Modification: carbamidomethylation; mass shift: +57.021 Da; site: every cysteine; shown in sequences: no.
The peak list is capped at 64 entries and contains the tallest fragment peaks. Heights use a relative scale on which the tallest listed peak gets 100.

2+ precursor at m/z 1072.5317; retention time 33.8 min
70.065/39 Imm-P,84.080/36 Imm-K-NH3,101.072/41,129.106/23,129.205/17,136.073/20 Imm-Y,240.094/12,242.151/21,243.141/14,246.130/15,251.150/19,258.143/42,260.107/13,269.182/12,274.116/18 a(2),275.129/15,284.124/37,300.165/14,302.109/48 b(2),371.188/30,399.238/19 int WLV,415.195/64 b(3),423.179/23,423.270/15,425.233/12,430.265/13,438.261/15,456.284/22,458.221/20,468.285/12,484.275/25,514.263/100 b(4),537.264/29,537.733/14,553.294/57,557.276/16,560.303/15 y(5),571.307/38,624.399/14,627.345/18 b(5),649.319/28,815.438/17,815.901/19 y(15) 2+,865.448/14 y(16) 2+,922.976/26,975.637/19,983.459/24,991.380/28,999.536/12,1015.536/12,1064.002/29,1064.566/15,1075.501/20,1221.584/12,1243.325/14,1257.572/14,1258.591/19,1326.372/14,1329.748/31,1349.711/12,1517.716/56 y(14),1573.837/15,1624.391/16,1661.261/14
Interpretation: DWLVIPDAAAAYIYEAVNK, carrying a sodium ion in place of a proton (+21.982 Da) at an undetermined site (confidence 0.40)
Precursor neutral mass: 2143.049 Da

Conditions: Digestion enzyme: trypsin. Fragmentation = CID.